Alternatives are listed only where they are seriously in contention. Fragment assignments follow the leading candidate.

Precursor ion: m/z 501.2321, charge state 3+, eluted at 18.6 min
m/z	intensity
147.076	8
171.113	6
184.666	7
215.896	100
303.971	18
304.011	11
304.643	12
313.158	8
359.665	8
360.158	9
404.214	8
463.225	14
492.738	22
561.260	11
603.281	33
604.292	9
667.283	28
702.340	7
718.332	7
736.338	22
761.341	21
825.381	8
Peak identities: 463.23 (y4), 667.28 (y6), 304.64 (b6++), 736.34 (b7), 603.28 (y6-CH4SO), 718.33 (b7-H2O), 359.67 (b7-H2O++), 360.16 (b7-NH3++)
Call: EHGLGNQVGM[Oxidation]SSNR [high, 90%]
Precursor error: +0.4 ppm
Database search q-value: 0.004
Neutral mass: 1500.674 Da

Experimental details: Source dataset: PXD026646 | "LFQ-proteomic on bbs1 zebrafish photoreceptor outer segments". The sample is from Danio rerio. Recorded for this sample: material: photoreceptor outer segments (retina); genotype: bbs1 knockout; time: adult, 5 months; extract: sucrose gradient enriched outer segments. Proteins were subjected to digestion with trypsin. Spectra were acquired by HCD fragmentation; the instrument was Q Exactive HF.